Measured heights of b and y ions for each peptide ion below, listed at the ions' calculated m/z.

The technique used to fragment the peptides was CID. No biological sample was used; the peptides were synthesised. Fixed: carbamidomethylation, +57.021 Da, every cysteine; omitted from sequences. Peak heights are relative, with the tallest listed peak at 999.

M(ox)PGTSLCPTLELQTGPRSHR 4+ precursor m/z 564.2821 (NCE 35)
175.119	28	y1
200.109	15	y3++
218.126	5	y5+++
237.133	8	y6+++
245.095	41	b2
270.816	12	y7+++
278.159	6	y4++
302.117	73	b3
312.178	16	y2
313.502	35	y8+++
326.686	27	y5++
351.197	11	y9+++
355.196	104	y6++
394.211	14	y10+++
399.210	32	y3
403.165	13	b4
431.906	57	y11+++
465.588	37	y12+++
469.749	71	y8++
490.197	207	b5
497.939	999	y13+++
526.291	225	y9++
551.283	292	y14+++
555.311	838	y4
588.977	21	y15+++
590.813	373	y10++
603.281	175	b6
617.988	38	y16+++
647.355	178	y11++
651.671	36	y17+++
652.364	60	y5
670.678	30	y18+++
697.879	292	y12++
703.029	44	y19+++
746.405	866	y13++
763.311	224	b7
826.420	8	y14++
860.364	7	b8
926.478	12	y16++
928.456	7	b17++
938.492	2	y8
961.412	33	b9
971.972	3	b18++
977.002	3	y17++
1051.576	2	y9
1074.496	6	b10
1203.538	8	b11

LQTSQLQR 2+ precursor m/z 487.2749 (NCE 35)
175.119	68	y1
242.150	338	b2
303.178	62	y2
316.180	2	y5++
343.198	82	b3
366.704	11	y6++
416.262	71	y3
430.230	16	b4
430.733	84	y7++
544.320	41	y4
558.288	25	b5
631.352	212	y5
671.372	26	b6
732.400	999	y6
799.431	57	b7
860.458	10	y7

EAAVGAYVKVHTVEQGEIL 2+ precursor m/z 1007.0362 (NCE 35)
371.193	49	b4
374.229	10	y3
428.214	80	b5
431.250	11	y4
445.243	35	b9++
499.251	56	b6
513.267	64	y9++
559.309	58	y5
563.306	70	b11++
613.830	37	b12++
662.314	149	b7
663.364	129	b13++
676.383	99	y12++
688.351	94	y6
761.383	206	b8
787.420	73	y7
791.915	159	b15++
793.433	62	y14++
821.944	125	y15++
871.478	116	y16++
884.947	778	b17++
888.467	103	y8
889.478	61	b9
906.996	77	y17++
941.489	997	b18++
942.515	208	y18++
988.546	999	b10
1025.526	145	y9
1124.595	99	y10
1125.605	201	b11
1226.653	66	b12
1252.690	203	y11
1325.721	279	b13
1351.758	94	y12
1454.764	208	b14
1514.821	105	y13
1582.822	30	b15
1585.858	23	y14
1639.844	15	b16
1642.880	76	y15
1812.985	7	y17